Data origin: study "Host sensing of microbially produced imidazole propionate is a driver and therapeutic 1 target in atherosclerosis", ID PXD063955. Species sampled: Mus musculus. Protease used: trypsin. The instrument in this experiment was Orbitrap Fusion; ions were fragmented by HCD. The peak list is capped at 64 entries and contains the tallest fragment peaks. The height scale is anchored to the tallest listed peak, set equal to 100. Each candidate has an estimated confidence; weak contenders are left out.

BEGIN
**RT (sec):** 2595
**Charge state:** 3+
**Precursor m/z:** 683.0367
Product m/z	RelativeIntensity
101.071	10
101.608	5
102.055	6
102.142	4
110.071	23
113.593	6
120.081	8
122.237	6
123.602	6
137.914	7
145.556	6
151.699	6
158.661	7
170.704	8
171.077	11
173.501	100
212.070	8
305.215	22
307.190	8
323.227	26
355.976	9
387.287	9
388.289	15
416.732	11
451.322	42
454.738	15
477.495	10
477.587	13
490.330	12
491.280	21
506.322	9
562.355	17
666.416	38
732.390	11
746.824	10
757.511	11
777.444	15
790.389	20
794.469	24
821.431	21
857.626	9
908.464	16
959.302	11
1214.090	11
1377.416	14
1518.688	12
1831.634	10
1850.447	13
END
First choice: K(+304.21)GTDDSMTLQSQK(+304.21), 75% / (+304.21)-KGTDDSMTLQSQK(+304.21), 20%
The site of the modification is ambiguous.
Annotation (first sequence): 451.322 (y1) | 666.416 (y3) | 794.469 (y4) | 305.215 (intact tag) | 821.431 (b5) | 790.389 (b12-NH3²⁺) | 562.355 (y2-NH3) | 908.464 (b6) | 454.738 (b6²⁺) | 777.444 (y4-NH3) | 490.330 (b2) | 101.071 (imm(Q))